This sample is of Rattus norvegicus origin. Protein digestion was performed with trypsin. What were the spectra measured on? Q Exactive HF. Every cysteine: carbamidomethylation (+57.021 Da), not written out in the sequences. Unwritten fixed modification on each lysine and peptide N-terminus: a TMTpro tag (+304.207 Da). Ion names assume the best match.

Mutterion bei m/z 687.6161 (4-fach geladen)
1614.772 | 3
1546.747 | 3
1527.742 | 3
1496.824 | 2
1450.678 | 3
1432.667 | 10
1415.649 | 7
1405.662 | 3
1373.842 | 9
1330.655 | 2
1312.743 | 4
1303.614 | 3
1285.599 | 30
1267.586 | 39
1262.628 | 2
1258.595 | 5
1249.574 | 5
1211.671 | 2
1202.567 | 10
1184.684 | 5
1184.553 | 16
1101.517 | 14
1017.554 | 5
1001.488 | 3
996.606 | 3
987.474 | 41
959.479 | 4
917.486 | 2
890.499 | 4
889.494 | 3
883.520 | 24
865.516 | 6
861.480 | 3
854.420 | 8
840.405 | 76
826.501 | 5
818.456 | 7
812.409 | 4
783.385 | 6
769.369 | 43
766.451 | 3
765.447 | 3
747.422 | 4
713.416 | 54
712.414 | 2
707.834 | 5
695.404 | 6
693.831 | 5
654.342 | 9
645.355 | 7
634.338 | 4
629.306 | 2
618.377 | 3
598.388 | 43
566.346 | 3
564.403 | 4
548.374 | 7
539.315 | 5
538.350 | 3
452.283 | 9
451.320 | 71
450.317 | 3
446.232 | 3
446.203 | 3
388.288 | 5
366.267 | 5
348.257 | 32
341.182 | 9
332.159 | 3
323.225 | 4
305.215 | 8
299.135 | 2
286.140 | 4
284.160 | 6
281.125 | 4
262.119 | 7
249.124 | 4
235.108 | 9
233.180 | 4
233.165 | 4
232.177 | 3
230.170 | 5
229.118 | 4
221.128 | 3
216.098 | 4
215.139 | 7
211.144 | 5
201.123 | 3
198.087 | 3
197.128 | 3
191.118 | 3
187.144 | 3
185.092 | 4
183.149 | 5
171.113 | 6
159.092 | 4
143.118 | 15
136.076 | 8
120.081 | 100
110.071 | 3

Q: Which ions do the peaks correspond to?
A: y1 +K = 451.320, y2 +F = 598.388, y3 +D = 713.416, y4 +I = 826.501, y5 +G = 883.520, y6 +I = 996.606, y8 +ST = 1184.684, b1 +F = 452.283, b2 +S = 539.315, b3 +D = 654.342, b4 +D = 769.369, b5 +A = 840.405, b6 +F = 987.474, b7 +N = 1101.517, b8 +T = 1202.567, b9 +T = 1303.614, b10 +F = 1450.678, y3-18 = 695.404, y5-18 = 865.516, b8-18 = 1184.553, b9-18 = 1285.599, b10-18 = 1432.667, b11-17 = 1546.747, a5 = 812.409, a6 = 959.479, int IG-28 = 143.118, int IG = 171.113, int TI-28 = 187.144, int TI-18 = 197.128, int NT-18 = 198.087, int IS = 201.123, int TI = 215.139, int NT = 216.098, int TF-28 = 221.128, int ID = 229.118, int TF = 249.124, int FN = 262.119, int GID = 286.140, immonium F = 120.081, tag ion = 305.215

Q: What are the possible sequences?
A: FSDDAFNTTFISTIGIDFK [high]